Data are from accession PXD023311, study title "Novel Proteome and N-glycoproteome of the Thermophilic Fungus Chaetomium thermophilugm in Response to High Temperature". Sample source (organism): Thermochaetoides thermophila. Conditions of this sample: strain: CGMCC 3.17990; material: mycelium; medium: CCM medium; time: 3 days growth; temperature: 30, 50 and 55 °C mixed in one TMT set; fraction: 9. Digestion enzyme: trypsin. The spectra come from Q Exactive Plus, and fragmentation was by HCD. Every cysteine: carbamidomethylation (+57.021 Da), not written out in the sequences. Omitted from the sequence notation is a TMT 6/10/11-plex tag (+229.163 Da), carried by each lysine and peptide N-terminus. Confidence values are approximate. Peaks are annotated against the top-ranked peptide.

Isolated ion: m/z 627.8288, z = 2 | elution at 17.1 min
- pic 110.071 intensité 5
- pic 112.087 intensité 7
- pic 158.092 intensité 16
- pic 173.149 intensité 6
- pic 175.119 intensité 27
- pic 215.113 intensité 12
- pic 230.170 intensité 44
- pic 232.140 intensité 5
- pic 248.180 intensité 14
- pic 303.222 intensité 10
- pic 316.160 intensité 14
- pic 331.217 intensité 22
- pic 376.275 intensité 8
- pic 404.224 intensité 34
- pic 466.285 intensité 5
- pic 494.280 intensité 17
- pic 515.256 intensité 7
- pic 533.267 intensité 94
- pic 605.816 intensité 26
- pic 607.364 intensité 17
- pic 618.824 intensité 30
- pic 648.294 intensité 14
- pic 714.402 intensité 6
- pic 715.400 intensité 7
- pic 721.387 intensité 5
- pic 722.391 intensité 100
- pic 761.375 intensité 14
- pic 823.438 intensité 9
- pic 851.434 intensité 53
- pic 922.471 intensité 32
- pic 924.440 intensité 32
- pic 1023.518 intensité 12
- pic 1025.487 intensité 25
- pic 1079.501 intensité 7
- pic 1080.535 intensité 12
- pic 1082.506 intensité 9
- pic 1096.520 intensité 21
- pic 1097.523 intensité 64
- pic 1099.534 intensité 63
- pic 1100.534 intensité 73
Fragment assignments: {"175.119": "y1 +R", "232.140": "y2 +G", "404.224": "y4 +AT", "533.267": "y5 +E", "648.294": "y6 +D", "761.375": "y7 +L", "924.440": "y8 +Y", "331.217": "b1 +T", "494.280": "b2 +Y", "607.364": "b3 +L", "722.391": "b4 +D", "851.434": "b5 +E", "922.471": "b6 +A", "1023.518": "b7 +T", "1080.535": "b8 +G", "158.092": "y1-17", "215.113": "y2-17", "316.160": "y3-17", "515.256": "y5-18", "303.222": "a1", "466.285": "a2", "823.438": "a5", "618.824": "prec-18^2+", "112.087": "Imm-R-17", "230.170": "cleaved tag"}
Rank 1: TYLDEATGR (almost certain)
Molecular formula: C51[13C]4H88N13[15N]O19
Monoisotopic mass: 1253.6455 Da
Precursor error: -1.9 ppm
Matched intensity: 65%
Protein match: Dipeptidyl peptidase 3 (CTHT_0009590, G0S0D1)